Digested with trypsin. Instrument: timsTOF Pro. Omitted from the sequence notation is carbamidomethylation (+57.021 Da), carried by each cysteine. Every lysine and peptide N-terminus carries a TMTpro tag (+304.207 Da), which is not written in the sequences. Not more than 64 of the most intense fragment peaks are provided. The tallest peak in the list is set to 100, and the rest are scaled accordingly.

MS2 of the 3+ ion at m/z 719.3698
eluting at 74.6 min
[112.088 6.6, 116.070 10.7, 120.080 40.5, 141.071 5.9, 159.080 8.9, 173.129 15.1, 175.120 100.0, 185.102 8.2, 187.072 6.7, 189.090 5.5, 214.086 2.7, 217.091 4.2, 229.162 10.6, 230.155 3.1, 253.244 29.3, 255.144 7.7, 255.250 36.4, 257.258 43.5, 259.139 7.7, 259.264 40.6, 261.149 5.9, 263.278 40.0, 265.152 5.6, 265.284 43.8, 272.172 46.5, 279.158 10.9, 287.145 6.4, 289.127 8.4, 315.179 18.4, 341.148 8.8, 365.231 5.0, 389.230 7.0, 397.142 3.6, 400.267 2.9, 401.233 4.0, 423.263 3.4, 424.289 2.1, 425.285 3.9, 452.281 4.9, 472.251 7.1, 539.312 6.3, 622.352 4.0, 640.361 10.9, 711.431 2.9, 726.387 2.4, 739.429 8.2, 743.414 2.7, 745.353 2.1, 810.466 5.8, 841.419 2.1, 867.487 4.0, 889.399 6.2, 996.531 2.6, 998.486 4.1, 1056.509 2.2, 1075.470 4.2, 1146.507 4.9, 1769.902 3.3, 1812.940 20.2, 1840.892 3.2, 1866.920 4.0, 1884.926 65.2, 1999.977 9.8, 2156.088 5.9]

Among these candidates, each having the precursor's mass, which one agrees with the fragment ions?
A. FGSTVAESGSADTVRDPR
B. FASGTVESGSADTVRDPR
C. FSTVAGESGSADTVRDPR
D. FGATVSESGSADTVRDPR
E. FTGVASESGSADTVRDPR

FSTVAGESGSADTVRDPR, choice C.

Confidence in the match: 99%
Peak identities: 175.120 y(1), 1884.926 b(16), 272.172 y(2), 120.080 Imm-F, 640.361 b(3), 739.429 b(4), 255.144 y(2)-NH3, 472.251 int. DTVR, 187.072 int. GE, 112.088 Imm-R-NH3, 539.312 b(2), 2156.088 parent, 810.466 b(5), 452.281 b(1), 622.352 b(3)-H2O, 1866.920 b(16)-H2O, 867.487 b(6), 1769.902 b(15), 711.431 a(4), 743.414 y(6), 996.531 b(7), 726.387 y(6)-NH3, 1056.509 y(10)-NH3, 841.419 y(7)-NH3, 424.289 a(1)